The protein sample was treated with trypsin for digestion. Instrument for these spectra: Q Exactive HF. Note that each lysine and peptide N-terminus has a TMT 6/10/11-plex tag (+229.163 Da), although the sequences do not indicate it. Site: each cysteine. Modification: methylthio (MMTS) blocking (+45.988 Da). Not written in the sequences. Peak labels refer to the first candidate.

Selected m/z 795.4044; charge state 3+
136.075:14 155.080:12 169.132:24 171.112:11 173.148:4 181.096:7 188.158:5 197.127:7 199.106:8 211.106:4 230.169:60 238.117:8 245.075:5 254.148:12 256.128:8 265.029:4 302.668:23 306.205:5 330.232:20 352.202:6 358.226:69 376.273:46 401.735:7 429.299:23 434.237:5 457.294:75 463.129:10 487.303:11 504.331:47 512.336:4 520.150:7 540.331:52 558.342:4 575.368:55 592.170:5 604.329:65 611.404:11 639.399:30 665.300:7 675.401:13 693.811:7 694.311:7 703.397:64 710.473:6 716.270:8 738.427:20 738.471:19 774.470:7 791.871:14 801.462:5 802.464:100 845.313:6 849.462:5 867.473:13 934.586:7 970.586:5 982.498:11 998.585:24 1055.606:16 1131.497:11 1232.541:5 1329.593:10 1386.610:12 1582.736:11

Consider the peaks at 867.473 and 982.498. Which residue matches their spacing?
The residue matching the gap of 115.025 is aspartate (D), residue mass 115.027.

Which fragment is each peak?
376.27 -> y1+; 504.33 -> y2+; 575.37 -> y3+; 738.43 -> y4+; 867.47 -> y5+; 434.24 -> y5++; 982.50 -> y6+; 1131.50 -> y7+; 1232.54 -> y8+; 1329.59 -> y9+; 665.30 -> y9++; 1386.61 -> y10+; 693.81 -> y10++; 1582.74 -> y12+; 791.87 -> y12++; 358.23 -> b1+; 457.29 -> b2+; 604.33 -> b3+; 703.40 -> b4+; 802.46 -> b5+; 998.59 -> b7+; 1055.61 -> b8+; 487.30 -> y2-NH3+; 558.34 -> y3-NH3+; 849.46 -> y5-H2O+; 540.33 -> b3-CH4SO+; 639.40 -> b4-CH4SO+; 738.47 -> b5-CH4SO+; 934.59 -> b7-CH4SO+; 330.23 -> a1+; 429.30 -> a2+; 675.40 -> a4+; 774.47 -> a5+; 970.59 -> a7+; 155.08 -> internal GP; 169.13 -> internal VP-CO; 171.11 -> internal PT-CO; 181.10 -> internal PT-H2O; 197.13 -> internal VP; 199.11 -> internal PT; 238.12 -> internal GPT-H2O; 245.08 -> internal DE; 254.15 -> internal PVG; 256.13 -> internal GPT; 265.03 -> internal CD; 463.13 -> internal PTCD; 592.17 -> internal PTCDE; 136.08 -> Y immonium; 230.17 -> intact tag; 694.31 -> y10++ 13C

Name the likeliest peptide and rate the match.
QVM(+15.99)VVPVGPTCDEYAQK
Estimated confidence: very high, 99%